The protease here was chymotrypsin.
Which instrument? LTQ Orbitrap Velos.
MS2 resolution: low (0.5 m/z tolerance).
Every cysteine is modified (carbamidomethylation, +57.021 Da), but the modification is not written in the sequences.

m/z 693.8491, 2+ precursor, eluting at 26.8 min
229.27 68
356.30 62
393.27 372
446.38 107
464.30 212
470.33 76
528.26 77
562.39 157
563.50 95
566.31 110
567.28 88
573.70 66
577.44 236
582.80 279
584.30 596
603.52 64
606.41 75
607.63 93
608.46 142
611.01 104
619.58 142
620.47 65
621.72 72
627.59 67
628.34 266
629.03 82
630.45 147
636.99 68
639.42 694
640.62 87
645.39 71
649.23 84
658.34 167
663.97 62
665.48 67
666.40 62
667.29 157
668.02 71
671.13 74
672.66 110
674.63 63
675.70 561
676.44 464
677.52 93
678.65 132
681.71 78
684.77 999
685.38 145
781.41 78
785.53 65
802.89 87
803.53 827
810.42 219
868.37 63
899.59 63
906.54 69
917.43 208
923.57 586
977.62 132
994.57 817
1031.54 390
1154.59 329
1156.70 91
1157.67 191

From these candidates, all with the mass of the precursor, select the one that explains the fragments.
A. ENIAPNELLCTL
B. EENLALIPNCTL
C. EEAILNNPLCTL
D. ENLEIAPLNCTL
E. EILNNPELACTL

Candidate E.

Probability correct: 0.99
Peaks accounted for: 356.30 -> b3, 393.27 -> y3, 464.30 -> y4, 470.33 -> b4, 566.31 -> b5-18, 577.44 -> y5, 584.30 -> b5, 684.77 -> p-18^2, 785.53 -> y7-18, 803.53 -> y7, 810.42 -> b7, 899.59 -> y8-18, 906.54 -> b8-17, 917.43 -> y8, 923.57 -> b8, 977.62 -> b9-17, 994.57 -> b9, 1031.54 -> y9, 1154.59 -> b10